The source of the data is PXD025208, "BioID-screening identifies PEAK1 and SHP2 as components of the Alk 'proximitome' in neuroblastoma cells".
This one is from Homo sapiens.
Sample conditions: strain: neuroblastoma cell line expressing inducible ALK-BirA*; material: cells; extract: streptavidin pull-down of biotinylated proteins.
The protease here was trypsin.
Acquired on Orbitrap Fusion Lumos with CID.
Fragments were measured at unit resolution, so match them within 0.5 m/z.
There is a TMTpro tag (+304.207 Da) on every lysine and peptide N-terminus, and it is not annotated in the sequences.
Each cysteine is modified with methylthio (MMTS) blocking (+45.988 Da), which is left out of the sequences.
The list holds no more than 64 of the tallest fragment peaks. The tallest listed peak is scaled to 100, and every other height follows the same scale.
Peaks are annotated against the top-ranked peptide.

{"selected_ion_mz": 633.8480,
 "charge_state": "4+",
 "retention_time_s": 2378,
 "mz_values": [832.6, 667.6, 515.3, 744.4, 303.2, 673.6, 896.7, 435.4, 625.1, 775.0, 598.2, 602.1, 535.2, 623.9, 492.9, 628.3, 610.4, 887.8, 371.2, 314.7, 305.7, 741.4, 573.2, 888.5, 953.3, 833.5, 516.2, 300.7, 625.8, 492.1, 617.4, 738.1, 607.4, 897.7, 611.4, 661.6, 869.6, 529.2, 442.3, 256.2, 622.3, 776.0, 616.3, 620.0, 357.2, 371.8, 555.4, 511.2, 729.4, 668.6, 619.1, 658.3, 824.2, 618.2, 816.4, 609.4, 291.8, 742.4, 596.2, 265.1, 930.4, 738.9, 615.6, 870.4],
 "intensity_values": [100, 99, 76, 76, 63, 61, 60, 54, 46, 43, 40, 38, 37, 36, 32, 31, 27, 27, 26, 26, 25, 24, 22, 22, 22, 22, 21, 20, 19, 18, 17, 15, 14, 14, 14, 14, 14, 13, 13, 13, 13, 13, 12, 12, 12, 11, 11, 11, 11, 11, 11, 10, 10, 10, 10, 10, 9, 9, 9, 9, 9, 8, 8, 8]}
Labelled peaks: {"303.2": "y2 +QR", "515.3": "y4 +PD", "729.4": "y6 +TI", "816.4": "y7 +S", "930.4": "y8 +N", "775.0": "y11++ +GKE", "832.6": "y12++ +N[Deamidated]", "896.7": "y13++ +Q", "598.2": "y13+++", "442.3": "b1 +H", "265.1": "b2++ +S", "741.4": "b4 +VI", "371.2": "b4++", "869.6": "b5 +Q", "435.4": "b5++", "492.9": "b6++ +N[Deamidated]", "535.2": "b9+++ +GKE", "602.1": "b11+++ +NS", "673.6": "b13+++ +TI", "744.4": "b15+++ +PD", "314.7": "b3++ or y5++", "628.3": "y5 or b3", "953.3": "y14++ or b12++", "516.2": "y4 M+1", "742.4": "b4 M+1", "870.4": "b5 M+1"}
Proposed peptides:
1. HSVIQN[Deamidated]GKENSTIPDQR, probability 0.95
Modified residues: deamidation on N6
Error: +1.6 ppm
Matched intensity: 57%
Cleavages seen: 10 of 16
Protein match: MAP/microtubule affinity-regulating kinase 3 (MARK3, P27448)
Position in protein: 519-535
Protein's organism: Homo sapiens
Measured neutral mass: 2531.363 Da
Residues whose order the peaks leave open: V3-I4, G7-E9, T12-I13, P14-D15, Q16-R17